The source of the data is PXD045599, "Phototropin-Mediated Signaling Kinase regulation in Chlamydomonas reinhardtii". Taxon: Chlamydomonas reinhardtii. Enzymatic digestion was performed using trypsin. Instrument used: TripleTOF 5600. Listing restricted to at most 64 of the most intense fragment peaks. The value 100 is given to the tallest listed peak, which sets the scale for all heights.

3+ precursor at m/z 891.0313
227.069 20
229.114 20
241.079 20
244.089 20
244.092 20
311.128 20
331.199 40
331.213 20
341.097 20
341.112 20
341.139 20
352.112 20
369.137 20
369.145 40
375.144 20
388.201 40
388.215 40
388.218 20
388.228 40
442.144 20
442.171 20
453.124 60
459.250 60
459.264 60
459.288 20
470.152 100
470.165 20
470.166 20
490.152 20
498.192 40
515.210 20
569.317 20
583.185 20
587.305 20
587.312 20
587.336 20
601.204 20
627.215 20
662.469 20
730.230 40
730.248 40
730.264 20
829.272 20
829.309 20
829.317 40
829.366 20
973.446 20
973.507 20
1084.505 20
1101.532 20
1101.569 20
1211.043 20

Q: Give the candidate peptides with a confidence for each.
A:
1) (+42.01)-S(+79.97)DNEMEVEEQQEQEEQQAGPSK (prob. 0.99)

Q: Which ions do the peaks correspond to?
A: b2-H3PO4 = 227.07, y3 = 331.20, b3-H3PO4 = 341.11, y4 = 388.22, y5 = 459.25, b4-H3PO4 = 470.15, EEQQ internal = 515.21, y6 = 587.31, b5-H3PO4 = 601.20, b6-H3PO4 = 730.23, b7-H3PO4 = 829.31, y9 = 973.45, y10-NH3 = 1084.51, y10 = 1101.53

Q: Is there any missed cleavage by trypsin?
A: There are none.

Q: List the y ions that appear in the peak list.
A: y3, y4, y5, y6, y9 and y10.